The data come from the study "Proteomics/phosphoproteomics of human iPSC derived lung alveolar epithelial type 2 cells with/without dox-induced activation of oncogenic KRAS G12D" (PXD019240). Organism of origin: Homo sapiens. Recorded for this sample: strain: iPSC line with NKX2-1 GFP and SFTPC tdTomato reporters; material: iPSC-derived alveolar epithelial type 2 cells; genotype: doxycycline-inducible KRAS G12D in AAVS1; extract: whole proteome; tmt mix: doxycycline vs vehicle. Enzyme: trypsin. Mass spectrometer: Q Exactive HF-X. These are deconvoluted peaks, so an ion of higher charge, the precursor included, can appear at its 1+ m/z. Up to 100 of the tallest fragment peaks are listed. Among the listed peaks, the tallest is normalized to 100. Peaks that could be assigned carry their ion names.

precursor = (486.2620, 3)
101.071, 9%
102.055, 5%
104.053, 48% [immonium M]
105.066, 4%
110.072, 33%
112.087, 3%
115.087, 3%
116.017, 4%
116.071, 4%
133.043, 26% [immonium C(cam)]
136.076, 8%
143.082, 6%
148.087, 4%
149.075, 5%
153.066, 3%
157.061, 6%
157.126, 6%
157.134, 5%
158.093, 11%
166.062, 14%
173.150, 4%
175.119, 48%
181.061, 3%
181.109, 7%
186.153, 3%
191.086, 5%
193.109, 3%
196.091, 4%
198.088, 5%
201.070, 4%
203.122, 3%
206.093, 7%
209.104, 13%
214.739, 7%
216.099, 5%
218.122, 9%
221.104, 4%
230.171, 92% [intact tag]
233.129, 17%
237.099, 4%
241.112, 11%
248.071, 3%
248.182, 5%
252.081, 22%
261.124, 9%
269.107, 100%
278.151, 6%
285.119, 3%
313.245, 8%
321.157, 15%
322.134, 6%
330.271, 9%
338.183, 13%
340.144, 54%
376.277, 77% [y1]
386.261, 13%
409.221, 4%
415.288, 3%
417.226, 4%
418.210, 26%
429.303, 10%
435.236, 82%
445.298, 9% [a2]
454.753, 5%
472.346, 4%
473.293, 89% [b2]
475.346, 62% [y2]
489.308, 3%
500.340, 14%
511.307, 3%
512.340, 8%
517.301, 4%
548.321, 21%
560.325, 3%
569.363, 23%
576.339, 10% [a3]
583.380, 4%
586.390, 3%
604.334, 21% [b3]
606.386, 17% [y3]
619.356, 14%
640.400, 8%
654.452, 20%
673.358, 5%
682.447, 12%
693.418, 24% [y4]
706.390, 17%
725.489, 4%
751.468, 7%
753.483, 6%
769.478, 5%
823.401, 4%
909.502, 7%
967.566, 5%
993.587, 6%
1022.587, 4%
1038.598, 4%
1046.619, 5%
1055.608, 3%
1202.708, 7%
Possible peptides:
#1 DK(+229.16)MC(+57.02)SMVK(+229.16) [0.99]
Elemental formula: C55[13C]8H111N13[15N]2O17S3; Source protein: Small ribosomal subunit protein eS1 (RPS3A, P61247); Position in protein: 108-115